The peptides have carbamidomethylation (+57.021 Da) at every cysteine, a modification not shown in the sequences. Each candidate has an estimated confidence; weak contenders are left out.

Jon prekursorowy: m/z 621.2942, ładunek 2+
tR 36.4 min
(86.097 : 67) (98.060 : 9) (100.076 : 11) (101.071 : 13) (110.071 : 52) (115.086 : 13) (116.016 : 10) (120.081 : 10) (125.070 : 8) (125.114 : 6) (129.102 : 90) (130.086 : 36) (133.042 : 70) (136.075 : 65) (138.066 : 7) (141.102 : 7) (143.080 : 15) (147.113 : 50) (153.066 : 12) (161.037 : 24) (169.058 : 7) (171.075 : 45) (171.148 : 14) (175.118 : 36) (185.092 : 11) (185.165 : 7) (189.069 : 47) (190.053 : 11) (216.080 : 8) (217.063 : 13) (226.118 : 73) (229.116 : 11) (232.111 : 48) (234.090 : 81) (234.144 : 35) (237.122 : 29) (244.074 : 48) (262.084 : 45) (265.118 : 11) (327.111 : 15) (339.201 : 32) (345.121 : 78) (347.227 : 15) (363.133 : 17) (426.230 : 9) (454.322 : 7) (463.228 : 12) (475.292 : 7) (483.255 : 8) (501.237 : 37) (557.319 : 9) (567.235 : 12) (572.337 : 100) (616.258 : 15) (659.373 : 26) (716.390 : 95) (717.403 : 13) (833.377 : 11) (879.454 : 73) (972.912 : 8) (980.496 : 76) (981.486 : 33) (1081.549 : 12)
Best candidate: CTTYGSPQLSK
Posterior probability: 99%
Share of listed intensity explained: 67%
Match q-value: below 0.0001
Observed mass: 1240.574 Da
Residues the ladder does not order: none
Fragment ions: 86.097 imm L/I | 101.071 imm Q | 129.102 y1-H2O | 130.086 y1-NH3 | 133.042 a1 | 136.075 imm Y | 147.113 y1 | 185.092 internal SP | 226.118 internal PQ | 234.090 a2 | 234.144 y2 | 237.122 internal TY-CO | 244.074 b2-H2O | 262.084 b2 | 265.118 internal TY | 339.201 internal PQL | 345.121 b3-H2O | 347.227 y3 | 363.133 b3 | 426.230 internal SPQL | 475.292 y4 | 572.337 y5 | 659.373 y6 | 716.390 y7 | 879.454 y8 | 980.496 y9 | 1081.549 y10

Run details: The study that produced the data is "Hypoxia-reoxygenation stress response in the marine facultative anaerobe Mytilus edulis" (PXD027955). The sample is from Mytilus edulis. Conditions of this sample: material: digestive gland mitochondria; extract: phosphoprotein enrichment; treatment: normoxic control. The peptides come from proteins digested with trypsin. Data acquired on Q Exactive.